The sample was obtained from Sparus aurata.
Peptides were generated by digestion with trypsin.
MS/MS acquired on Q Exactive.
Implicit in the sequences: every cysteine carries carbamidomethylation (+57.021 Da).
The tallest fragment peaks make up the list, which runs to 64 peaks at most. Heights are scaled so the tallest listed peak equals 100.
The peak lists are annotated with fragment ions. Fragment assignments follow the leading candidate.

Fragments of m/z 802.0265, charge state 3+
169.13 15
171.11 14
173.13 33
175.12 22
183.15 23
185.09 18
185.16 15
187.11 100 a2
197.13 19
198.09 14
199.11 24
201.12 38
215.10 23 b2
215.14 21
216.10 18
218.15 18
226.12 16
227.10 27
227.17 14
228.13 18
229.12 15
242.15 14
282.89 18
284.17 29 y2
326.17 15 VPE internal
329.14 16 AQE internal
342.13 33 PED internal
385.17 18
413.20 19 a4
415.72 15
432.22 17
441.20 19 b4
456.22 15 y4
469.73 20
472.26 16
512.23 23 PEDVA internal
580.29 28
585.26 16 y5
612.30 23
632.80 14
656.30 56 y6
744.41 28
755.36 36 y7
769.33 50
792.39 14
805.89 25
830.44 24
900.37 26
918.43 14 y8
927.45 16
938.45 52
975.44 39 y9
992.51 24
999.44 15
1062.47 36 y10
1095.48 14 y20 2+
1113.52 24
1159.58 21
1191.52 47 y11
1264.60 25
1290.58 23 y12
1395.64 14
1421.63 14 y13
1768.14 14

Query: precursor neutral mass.
2403.058 Da, where the mass equals 3 times (m/z − 1.00728).

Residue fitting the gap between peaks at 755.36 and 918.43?
For a gap of 163.07, the match is tyrosine (Y), with residue mass 163.06.

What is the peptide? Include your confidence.
DVPEDVAQEMVESGYVAEGDHK (prob. 99%)

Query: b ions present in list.
b2 and b4.